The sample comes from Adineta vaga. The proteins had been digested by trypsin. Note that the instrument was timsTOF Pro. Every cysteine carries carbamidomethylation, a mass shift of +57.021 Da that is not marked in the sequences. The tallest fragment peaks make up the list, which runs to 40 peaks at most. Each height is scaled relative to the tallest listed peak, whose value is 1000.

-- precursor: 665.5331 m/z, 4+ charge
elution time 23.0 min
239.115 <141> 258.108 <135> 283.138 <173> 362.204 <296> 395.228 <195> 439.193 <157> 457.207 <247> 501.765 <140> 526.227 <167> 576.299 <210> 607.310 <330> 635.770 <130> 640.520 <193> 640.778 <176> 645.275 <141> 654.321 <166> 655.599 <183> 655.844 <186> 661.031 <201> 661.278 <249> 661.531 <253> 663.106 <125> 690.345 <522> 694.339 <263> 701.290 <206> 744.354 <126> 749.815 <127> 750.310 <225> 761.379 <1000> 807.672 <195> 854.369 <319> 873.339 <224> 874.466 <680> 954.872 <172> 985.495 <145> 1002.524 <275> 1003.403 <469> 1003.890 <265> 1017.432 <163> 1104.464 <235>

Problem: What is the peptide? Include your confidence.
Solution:
  THTGEKPYSCPHCSYCSPDTFK | secure

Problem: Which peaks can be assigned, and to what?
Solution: 239.115 = b(2), 395.228 = y(3), 526.227 = b(5), 607.310 = y(5), 654.321 = b(6), 661.031 = parent-H2O 4+, 661.278 = parent-NH3 4+, 661.531 = parent-NH3 4+ isotope, 694.339 = y(6), 701.290 = y(11) 2+, 749.815 = y(12) 2+, 807.672 = y(20) 3+, 854.369 = y(7), 873.339 = y(14) 2+, 954.872 = y(15) 2+, 1003.403 = y(16) 2+, 1017.432 = y(8), 1104.464 = y(9)

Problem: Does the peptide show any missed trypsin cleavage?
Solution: None were missed.

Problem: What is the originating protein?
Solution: C2H2-type domain-containing protein (EDS130_LOCUS12495, A0A814D6I1, Adineta ricciae), residues 277 to 298; number of other genes with the same peptide: 7.

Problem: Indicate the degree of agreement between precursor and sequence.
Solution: The expected m/z is 665.5307, making the error +3.6 ppm.